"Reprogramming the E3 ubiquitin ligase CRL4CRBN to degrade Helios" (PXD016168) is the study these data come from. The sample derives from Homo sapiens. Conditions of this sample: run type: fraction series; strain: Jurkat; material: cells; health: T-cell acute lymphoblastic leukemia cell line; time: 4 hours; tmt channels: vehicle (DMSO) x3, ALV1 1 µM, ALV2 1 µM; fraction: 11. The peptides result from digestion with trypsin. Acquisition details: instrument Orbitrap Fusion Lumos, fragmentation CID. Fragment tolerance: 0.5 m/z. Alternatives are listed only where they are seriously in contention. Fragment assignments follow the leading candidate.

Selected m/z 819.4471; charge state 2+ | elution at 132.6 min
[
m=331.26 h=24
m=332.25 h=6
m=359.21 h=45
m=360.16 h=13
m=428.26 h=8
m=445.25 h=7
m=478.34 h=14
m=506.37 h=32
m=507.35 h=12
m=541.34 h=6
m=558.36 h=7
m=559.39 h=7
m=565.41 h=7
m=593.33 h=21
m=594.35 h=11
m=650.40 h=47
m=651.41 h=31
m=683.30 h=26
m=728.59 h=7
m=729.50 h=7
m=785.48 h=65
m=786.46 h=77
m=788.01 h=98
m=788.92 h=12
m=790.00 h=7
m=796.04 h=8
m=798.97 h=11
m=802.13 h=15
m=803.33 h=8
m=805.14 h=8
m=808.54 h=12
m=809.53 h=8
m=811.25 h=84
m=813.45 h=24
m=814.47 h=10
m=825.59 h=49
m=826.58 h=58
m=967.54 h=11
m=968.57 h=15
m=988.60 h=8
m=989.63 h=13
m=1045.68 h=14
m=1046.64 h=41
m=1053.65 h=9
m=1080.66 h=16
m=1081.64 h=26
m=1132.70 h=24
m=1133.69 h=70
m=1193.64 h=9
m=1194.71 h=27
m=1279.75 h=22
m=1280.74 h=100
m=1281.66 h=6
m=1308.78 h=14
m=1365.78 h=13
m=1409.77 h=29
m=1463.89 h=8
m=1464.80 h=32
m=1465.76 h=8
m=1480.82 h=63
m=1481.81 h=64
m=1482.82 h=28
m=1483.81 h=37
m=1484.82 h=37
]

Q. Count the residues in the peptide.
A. 13 amino acid residues.

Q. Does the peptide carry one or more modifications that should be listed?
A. Yes, specifically a TMT 6/10/11-plex tag on the N-terminus.

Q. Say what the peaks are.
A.
445.25 y4
558.36 y5
728.59 y7
825.59 y8
988.60 y9
1045.68 y10
1132.70 y11
1279.75 y12
359.21 b1
506.37 b2
593.33 b3
650.40 b4
813.45 b5
967.54 b7
1080.66 b8
1193.64 b9
1463.89 b12
428.26 y4-17
541.34 y5-17
808.54 y8-17
478.34 a2
565.41 a3
785.48 a5
331.26 y3 or a1
360.16 b1 iso1
507.35 b2 iso1
814.47 b5 iso1

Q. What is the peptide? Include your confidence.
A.
* [TMT6plex]-EFSGYPGLLNGVR - almost certain, 99%